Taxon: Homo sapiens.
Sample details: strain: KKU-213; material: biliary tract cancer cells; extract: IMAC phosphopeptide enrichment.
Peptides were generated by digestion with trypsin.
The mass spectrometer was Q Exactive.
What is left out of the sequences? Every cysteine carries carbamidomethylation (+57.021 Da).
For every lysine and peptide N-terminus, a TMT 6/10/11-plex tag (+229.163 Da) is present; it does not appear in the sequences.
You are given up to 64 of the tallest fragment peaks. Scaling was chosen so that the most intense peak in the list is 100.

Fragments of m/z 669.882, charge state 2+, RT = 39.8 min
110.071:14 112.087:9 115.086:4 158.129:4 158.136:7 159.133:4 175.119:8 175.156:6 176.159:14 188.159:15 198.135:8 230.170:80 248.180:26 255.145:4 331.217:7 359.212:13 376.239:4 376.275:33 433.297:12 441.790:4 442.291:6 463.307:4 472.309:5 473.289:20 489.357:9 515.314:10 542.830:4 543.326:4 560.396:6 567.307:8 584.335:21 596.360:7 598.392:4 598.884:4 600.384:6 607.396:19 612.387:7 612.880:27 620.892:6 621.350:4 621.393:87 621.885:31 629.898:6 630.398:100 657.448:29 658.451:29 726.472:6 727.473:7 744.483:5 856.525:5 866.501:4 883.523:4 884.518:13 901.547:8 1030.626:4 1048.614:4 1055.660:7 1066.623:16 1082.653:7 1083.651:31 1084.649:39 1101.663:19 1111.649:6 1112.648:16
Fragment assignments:
y1 +K 376.275
y2 +L 489.357
y3 +A 560.396
y4 +P 657.448
b1 +E 359.212
b2 +R 515.314
y5-98 726.472
y6-98^2+ 441.790
b3-98 584.335
a1 331.217
parent-98^2+ 620.892
imm R-17 112.087
intact tag 230.170
Putative peptide: ERS[+79.9663]PALK
Certainty: firm
Mods: phosphorylation on S3
Matched intensity: 25%
Backbone bonds with an ion: 6 of 6
Species: Homo sapiens
Measured neutral mass: 1337.749 Da
Order not fixed by the main ion series: none